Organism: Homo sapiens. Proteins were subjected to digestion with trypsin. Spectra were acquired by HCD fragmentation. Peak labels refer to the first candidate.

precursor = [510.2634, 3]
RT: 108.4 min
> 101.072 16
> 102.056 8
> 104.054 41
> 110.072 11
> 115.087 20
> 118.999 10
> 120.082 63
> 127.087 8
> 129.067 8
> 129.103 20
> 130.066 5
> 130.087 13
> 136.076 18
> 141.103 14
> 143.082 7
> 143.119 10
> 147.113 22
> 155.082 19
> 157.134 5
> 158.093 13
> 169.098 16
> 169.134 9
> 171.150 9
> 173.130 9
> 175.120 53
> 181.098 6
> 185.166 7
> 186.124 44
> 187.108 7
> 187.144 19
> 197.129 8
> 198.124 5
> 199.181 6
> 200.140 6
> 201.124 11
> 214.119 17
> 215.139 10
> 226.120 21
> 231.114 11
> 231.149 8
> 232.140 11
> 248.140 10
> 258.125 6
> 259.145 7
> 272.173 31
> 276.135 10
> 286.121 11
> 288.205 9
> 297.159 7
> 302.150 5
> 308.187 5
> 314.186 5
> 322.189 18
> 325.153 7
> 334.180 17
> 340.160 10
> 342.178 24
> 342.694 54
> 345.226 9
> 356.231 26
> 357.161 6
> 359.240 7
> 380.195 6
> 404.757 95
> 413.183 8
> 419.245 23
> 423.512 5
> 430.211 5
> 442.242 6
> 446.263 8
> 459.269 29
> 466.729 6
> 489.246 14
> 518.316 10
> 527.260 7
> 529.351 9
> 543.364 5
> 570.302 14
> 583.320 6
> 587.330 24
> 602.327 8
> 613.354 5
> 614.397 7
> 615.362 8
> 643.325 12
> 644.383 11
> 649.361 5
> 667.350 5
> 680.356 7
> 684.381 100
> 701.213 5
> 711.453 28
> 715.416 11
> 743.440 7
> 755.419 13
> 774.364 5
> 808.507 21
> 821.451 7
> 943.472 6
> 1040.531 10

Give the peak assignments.
101.072 imm Q; 104.054 imm M; 120.082 imm F; 127.087 internal PG-CO; 141.103 internal AP-CO; 155.082 internal PG; 158.093 y1-NH3; 169.098 internal AP; 175.120 y1; 186.124 a2; 198.124 internal PQ-CO; 214.119 b2; 226.120 internal PQ; 232.140 y2; 248.140 internal QF-CO; 276.135 internal QF; 286.121 internal PGM; 297.159 internal APQ; 302.150 internal FPG; 314.186 a3; 325.153 b3-NH3; 334.180 y6-NH3++; 340.160 internal PQN; 342.178 b3; 342.694 y6++; 345.226 y3; 357.161 internal PGMA; 430.211 internal QFPG; 442.242 y4-NH3; 459.269 y4; 489.246 b4; 570.302 y5-NH3; 587.330 y5; 643.325 b6; 667.350 y6-NH3; 684.381 y6; 755.419 y7; 774.364 b7; 1040.531 y10

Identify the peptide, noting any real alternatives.
1) NVQFPGMAPQNLGR (99%)

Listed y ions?
y1, y2, y3, y4, y5, y6, y7 and y10.